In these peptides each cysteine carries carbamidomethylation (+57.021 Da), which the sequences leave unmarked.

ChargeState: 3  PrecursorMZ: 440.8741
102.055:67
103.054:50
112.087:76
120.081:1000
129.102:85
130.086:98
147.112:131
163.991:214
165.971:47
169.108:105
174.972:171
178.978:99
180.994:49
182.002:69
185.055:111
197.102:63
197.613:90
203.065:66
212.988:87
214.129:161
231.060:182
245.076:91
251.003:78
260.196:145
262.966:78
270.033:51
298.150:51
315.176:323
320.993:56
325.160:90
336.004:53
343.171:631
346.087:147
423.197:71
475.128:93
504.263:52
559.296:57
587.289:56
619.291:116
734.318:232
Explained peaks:
* 102.06 = imm(E)
* 112.09 = imm(R-17)
* 120.08 = imm(F)
* 129.10 = y1-18
* 130.09 = y1-17
* 147.11 = y1
* 197.10 = b2-17
* 203.07 = int. DD-28
* 214.13 = b2
* 231.06 = int. DD
* 245.08 = int. DE
* 260.20 = y2
* 315.18 = a3
* 325.16 = b3-18
* 343.17 = b3
* 346.09 = int. DDD
* 423.20 = b4-17
* 475.13 = int. DDDE
* 504.26 = y4
* 559.30 = a5
* 587.29 = b5
* 619.29 = y5
* 734.32 = y6
Matches:
1. RGEPFDDDEIK (99%)
Modifications: none | Theoretical neutral mass: 1319.5994 Da | Precursor error: +0.8 ppm | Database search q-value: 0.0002 | Precursor neutral mass: 1319.600 Da

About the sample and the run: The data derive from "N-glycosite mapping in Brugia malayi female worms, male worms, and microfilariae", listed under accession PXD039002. Sample origin: Brugia malayi. Sample details: material: whole worms; time: adult female; treatment: PNGase F deglycosylation in 18O water; extract: total tryptic peptides (no enrichment). The sample was digested using trypsin. Tandem mass spectra were obtained on Q Exactive by means of HCD fragmentation.